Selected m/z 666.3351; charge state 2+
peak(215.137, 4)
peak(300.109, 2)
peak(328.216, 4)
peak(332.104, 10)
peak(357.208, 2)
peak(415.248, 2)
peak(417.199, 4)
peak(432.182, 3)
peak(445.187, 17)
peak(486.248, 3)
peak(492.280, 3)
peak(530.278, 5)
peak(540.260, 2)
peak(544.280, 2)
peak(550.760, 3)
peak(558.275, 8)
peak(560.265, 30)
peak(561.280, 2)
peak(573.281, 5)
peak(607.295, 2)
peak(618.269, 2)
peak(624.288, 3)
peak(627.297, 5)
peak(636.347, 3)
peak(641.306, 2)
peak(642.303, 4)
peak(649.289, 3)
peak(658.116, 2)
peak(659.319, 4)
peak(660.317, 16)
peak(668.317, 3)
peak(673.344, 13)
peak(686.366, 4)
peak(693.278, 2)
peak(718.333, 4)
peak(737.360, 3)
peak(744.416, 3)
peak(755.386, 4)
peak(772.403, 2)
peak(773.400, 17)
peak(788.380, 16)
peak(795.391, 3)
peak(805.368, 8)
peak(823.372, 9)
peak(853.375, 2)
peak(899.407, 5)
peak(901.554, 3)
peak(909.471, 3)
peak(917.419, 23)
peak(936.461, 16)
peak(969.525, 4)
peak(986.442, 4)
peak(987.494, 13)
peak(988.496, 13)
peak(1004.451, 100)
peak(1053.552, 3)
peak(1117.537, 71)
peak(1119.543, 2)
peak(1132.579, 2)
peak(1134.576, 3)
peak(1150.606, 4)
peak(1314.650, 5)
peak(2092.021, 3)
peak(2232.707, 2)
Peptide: TLISEDIKSYY
Confidence: confident, 99%
Modifications: none
Formula: C61H94N12O21
Calculated mass: 1330.6656 Da
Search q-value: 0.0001
Protein: Tyrosine-protein phosphatase non-receptor type 1 (PTPN1, P18031)
Protein positions: 143-153
Taxon: Homo sapiens
Measured neutral mass: 1330.656 Da
Order taken from the database: T1-L2, S9-Y10
Peak annotations: 432.18 = y3 | 560.27 = y4 | 673.34 = y5 | 788.38 = y6 | 917.42 = y7 | 1004.45 = y8 | 1117.54 = y9 | 215.14 = b2 | 328.22 = b3 | 415.25 = b4 | 544.28 = b5 | 659.32 = b6 | 772.40 = b7 | 1150.61 = b10 | 899.41 = y7-H2O | 986.44 = y8-H2O | 550.76 = y9-NH3^2+ | 607.30 = y10-NH3^2+ | 641.31 = b6-H2O | 969.53 = b9-H2O | 1132.58 = b10-H2O | 744.42 = a7 | 332.10 = internal-SED | 357.21 = internal-DIK | 445.19 = internal-ISED | 486.25 = internal-EDIK | 492.28 = internal-IKSY

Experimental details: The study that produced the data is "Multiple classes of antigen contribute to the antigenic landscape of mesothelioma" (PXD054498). Sample source (organism): Homo sapiens. The sample: material: pleural effusion cells; clinical group: epithelioid malignant pleural mesothelioma; extract: HLA class I peptides (W6/32 immunoprecipitation). Prep note: protease digestion skipped. Recorded on Bruker Daltonics timsTOF series.